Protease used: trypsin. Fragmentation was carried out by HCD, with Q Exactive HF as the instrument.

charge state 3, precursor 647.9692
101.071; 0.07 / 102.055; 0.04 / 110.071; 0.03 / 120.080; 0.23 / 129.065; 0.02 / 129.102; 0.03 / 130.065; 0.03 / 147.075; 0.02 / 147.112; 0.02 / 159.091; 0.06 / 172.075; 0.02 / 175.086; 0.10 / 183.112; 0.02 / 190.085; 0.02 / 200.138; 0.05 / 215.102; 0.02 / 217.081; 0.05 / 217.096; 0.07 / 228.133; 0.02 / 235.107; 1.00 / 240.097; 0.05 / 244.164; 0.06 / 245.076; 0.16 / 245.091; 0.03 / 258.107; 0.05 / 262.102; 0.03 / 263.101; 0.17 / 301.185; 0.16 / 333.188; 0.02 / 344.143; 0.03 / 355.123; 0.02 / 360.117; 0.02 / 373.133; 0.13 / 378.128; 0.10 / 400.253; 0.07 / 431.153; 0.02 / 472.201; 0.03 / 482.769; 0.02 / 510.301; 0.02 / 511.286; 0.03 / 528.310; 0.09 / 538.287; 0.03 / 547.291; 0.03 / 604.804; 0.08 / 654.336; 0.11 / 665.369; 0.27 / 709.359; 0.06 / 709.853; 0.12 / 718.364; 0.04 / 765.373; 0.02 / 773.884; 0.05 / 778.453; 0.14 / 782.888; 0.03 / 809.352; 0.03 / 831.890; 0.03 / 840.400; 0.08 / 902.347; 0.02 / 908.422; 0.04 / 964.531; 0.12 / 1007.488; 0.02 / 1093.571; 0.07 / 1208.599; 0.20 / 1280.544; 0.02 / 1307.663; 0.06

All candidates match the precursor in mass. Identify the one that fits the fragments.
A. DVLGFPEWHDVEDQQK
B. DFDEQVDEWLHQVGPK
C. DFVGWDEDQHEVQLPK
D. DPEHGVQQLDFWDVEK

Answer: B

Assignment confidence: near certain, 99%
Interpreted peaks: a2 235.11, y6 665.37, imm(F) 120.08, y10 1208.60, b2 263.10, y3 301.19, int(DE) 245.08, y7 778.45, int(DEQ) 373.13, y8 964.53, y12-NH3^2 709.85, y11^2 654.34, b3 378.13, y5 528.31, y14^2 840.40, y10^2 604.80, imm(Q) 101.07, y4 400.25, y9 1093.57, y11 1307.66, imm(W) 159.09, y2 244.16, y12-H2O^2 709.36, int(EQ) 258.11, int(DE-CO) 217.08, y13-H2O^2 773.88, int(EQ-H2O) 240.10, int(QV-CO) 200.14, imm(E) 102.06, y12^2 718.36, y13^2 782.89, b2-H2O 245.09, y9-H2O^2 538.29, y9^2 547.29, int(VDE) 344.14, int(DEQV) 472.20, imm(H) 110.07, y1-H2O 129.10, y5-NH3 511.29, y14-NH3^2 831.89, y6^2 333.19, int(VD) 215.10, int(DEQ-H2O) 355.12, int(DEW) 431.15, y8^2 482.77, b3-H2O 360.12, int(QV) 228.13, y1 147.11